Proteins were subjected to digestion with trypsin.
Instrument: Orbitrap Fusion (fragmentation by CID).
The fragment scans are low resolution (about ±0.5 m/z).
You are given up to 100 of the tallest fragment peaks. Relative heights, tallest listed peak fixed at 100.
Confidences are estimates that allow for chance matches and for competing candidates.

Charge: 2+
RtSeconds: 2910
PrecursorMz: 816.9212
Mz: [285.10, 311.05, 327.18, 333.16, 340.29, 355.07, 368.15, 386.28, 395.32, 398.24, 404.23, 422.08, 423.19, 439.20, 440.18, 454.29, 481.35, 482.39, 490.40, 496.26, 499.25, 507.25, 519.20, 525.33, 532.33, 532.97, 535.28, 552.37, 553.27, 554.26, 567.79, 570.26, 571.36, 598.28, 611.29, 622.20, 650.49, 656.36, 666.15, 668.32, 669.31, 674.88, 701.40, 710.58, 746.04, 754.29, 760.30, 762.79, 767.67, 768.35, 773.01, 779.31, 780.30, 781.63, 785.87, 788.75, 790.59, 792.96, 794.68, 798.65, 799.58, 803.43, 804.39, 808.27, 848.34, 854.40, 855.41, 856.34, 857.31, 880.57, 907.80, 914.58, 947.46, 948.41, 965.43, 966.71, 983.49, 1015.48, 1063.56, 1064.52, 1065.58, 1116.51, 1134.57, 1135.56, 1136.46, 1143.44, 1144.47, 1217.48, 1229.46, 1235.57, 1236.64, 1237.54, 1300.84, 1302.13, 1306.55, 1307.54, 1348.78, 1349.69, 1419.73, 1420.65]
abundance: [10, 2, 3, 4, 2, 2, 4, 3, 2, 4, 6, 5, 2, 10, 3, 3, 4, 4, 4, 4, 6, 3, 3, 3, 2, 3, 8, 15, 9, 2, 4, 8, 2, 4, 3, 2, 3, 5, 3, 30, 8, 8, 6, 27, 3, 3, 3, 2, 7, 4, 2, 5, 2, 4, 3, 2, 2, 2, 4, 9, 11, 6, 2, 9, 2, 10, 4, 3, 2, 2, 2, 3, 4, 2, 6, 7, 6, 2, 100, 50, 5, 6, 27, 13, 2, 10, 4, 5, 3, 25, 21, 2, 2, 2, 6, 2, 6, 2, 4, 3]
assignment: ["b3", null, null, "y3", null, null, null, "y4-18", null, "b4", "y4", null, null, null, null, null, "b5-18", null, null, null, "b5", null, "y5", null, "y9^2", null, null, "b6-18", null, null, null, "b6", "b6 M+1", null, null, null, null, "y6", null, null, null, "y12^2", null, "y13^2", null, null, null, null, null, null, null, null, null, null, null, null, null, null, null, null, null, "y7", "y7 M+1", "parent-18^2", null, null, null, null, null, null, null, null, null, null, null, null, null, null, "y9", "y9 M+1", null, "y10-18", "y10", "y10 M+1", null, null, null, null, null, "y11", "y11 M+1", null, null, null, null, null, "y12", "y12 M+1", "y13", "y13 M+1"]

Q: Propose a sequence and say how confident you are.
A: NVALTAPYFHDASAR
Estimated probability: 99%
Lower-ranked matches: none